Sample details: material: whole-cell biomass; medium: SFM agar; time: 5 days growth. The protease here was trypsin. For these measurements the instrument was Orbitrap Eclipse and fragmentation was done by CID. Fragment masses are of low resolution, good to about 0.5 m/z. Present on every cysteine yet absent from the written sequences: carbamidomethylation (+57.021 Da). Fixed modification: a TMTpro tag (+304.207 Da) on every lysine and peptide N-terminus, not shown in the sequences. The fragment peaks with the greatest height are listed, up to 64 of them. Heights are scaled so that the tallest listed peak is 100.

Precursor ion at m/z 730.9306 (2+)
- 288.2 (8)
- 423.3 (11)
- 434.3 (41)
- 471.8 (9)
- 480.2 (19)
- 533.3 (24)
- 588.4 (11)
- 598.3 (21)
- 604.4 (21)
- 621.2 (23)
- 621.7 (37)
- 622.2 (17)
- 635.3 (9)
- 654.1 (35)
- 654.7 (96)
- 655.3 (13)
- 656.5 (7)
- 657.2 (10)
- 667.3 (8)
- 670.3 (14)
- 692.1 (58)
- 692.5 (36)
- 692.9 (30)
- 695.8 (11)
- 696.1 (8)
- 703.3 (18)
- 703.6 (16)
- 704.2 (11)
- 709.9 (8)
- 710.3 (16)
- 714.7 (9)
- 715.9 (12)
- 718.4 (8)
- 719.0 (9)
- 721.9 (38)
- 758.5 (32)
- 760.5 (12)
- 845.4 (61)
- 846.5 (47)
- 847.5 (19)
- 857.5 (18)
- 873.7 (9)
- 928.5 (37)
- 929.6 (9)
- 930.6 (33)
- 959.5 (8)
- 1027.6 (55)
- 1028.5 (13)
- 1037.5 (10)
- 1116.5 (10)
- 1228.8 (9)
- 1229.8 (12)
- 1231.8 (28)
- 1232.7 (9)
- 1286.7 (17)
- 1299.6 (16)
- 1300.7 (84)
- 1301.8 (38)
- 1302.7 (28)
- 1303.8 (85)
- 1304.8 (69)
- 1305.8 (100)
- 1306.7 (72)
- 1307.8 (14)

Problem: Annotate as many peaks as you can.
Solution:
| m/z | ion |
|---|---|
| 588.4 | y(5) |
| 758.5 | y(7) +GL |
| 857.5 | y(8) +V |
| 928.5 | y(9) +A |
| 1027.6 | y(10) +V |
| 434.3 | b(1) +E |
| 533.3 | b(2) +V |
| 604.4 | b(3) +A |
| 703.3 | b(4) +V |
| 760.5 | b(5) +G |
| 930.6 | b(7) +LG |
| 1116.5 | b(8) +W |
| 1229.8 | b(9) +L |
| 1286.7 | b(10) +G |
| 721.9 | p-H2O++ |
| 929.6 | y(9) 13C |
| 1028.5 | y(10) 13C |

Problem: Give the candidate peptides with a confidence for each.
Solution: EVAVGLGWLGR (confidence 0.99)

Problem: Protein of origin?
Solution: Serine/threonine protein kinase (J4032_18970, A0ABY3WPQ0), residues 693 to 703 (shared; other genes: 1).

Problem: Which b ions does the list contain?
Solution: b1, b2, b3, b4, b5, b7, b8, b9 and b10.

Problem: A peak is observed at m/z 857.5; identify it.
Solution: Ion: y(8). m/z: 857.5. Corresponds to the last 8 residues (VGLGWLGR), charge 1+.

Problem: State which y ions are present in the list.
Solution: y5, y7, y8, y9 and y10.